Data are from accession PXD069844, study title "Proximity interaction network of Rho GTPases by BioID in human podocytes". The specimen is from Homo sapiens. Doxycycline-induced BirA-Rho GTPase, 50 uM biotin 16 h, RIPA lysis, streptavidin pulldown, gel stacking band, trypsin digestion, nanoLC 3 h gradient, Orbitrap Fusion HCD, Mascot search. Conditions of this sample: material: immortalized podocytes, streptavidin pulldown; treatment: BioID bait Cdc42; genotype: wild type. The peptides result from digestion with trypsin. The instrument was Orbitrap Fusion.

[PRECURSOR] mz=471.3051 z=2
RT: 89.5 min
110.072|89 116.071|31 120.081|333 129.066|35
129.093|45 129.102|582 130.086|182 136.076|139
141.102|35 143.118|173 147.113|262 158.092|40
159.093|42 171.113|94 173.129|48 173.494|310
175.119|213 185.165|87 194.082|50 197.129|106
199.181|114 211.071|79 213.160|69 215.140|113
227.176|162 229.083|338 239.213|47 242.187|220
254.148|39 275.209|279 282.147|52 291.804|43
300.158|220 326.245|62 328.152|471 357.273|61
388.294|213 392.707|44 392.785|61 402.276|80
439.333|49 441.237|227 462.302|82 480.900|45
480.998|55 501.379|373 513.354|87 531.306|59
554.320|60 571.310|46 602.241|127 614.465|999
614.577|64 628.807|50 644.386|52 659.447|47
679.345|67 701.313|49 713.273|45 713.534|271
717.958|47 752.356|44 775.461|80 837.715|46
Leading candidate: (fo)-EAVLLLKK (90%)
PTMs: formylation on the N-terminus; Elemental formula: C44H80N10O12; Theoretical neutral mass: 940.5957 Da; Matched intensity: 66%; Cleavages seen: 7 of 7; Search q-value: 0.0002; Protein match: Large ribosomal subunit protein uL4 (RPL4, P36578); Organism: Homo sapiens; Neutral mass: 940.596 Da; Residues whose order the peaks leave open: none
Fragment annotation:
147.113	y1+
275.209	y2+
388.294	y3+
501.379	y4+
614.465	y5+
713.534	y6+
357.273	y6++
392.785	y7++
229.083	b2+
328.152	b3+
441.237	b4+
554.320	b5+
129.102	y1-H2O+
130.086	y1-NH3+
211.071	b2-H2O+
300.158	a3+
462.302	prec-H2O++
143.118	internal AV-CO
171.113	internal AV
185.165	internal VL-CO
199.181	internal LL-CO
213.160	internal VL
227.176	internal LL
242.187	internal LK
326.245	internal VLL
439.333	internal VLLL